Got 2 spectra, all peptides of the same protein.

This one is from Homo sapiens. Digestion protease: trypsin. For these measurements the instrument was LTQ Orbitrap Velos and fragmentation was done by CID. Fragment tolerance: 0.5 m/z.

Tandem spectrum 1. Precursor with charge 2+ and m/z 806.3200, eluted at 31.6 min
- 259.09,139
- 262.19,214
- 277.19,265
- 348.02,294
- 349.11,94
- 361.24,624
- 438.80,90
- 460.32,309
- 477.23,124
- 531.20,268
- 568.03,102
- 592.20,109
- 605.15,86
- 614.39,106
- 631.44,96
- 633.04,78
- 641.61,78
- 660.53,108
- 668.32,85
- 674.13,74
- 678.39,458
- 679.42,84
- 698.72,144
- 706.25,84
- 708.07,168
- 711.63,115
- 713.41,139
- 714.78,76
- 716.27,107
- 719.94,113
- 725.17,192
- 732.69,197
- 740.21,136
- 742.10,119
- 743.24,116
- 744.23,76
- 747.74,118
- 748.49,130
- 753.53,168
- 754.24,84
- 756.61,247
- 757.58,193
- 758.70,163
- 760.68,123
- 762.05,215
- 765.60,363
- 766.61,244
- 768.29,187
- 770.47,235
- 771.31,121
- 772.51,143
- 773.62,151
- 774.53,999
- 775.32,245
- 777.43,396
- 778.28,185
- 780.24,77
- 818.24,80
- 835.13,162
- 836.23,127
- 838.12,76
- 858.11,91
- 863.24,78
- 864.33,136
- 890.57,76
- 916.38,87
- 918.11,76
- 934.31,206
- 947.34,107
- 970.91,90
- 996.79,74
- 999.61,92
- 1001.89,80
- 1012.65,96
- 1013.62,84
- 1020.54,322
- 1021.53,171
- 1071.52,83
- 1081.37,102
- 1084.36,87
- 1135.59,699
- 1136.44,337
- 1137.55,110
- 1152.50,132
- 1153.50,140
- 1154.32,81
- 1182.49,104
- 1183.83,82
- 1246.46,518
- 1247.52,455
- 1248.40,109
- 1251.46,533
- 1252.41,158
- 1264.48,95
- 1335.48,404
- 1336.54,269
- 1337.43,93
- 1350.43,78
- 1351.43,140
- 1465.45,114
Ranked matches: {"M[Oxidation]EAEDY[Phospho]VM[Oxidation]AVVDK": 0.99}
Ions assigned:
mz,ion
259.09,b(2)-H2O
262.19,y(2)
277.19,b(2)
348.02,b(3)
361.24,y(3)
460.32,y(4)
477.23,b(4)
531.20,y(5)
592.20,b(5)
633.04,y(10) 2+
668.32,y(11) 2+
678.39,y(6)
679.42,y(6) isotope
777.43,y(7)
778.28,y(7) isotope
818.24,b(6)-NH3
916.38,b(7)-H2O
934.31,b(7)
1020.54,y(8)
1021.53,y(8) isotope
1081.37,b(8)
1135.59,y(9)
1136.44,y(9) isotope
1152.50,b(9)
1251.46,b(10)
1252.41,b(10) isotope
1264.48,y(10)
1335.48,y(11)
1336.54,y(11) isotope
1350.43,b(11)

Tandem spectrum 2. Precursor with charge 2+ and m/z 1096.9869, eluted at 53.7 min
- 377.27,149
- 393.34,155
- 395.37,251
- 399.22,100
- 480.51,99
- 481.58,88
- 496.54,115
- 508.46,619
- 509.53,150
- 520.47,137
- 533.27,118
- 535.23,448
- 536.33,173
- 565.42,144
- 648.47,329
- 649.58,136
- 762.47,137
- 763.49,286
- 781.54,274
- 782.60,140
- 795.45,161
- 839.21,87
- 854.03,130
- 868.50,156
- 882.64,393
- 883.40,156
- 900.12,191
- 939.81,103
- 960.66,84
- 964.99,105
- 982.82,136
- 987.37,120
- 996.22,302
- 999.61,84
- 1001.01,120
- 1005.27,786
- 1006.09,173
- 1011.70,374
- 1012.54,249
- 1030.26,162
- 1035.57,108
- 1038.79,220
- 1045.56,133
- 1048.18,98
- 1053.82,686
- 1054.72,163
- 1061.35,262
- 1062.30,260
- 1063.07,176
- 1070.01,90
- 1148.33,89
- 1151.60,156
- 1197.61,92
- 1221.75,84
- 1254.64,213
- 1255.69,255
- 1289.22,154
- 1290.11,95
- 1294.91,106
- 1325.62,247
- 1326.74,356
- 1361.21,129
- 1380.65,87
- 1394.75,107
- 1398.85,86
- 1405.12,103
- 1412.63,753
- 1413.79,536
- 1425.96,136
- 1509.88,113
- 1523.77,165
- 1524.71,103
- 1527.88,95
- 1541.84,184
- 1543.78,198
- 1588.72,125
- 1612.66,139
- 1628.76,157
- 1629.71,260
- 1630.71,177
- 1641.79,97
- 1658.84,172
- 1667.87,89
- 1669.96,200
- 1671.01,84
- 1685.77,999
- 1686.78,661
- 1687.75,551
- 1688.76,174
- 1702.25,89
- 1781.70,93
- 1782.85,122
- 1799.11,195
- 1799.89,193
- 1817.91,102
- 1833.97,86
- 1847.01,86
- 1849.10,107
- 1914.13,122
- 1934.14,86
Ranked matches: {"SPPLIGSESAY[Phospho]ESFLSADDK": 0.99}
Ions assigned:
mz,ion
377.27,y(3)
395.37,b(4)
480.51,a(5)
508.46,b(5)
509.53,b(5) isotope
535.23,y(5)
536.33,y(5) isotope
565.42,b(6)
648.47,y(6)
649.58,y(6) isotope
763.49,b(8)-H2O
781.54,b(8)
782.60,b(8) isotope
795.45,y(7)
868.50,b(9)
882.64,y(8)
900.12,y(16) 2+
996.22,y(18)-H2O 2+
1005.27,y(18) 2+
1011.70,y(9)
1012.54,y(9) isotope
1053.82,y(19) 2+
1254.64,y(10)
1325.62,y(11)
1380.65,b(13)-H2O
1398.85,b(13)
1412.63,y(12)
1413.79,y(12) isotope
1541.84,y(13)
1628.76,y(14)
1658.84,b(15)
1685.77,y(15)
1686.78,y(15) isotope

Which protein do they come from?
Microtubule-associated protein 1B (MAP1B, P46821).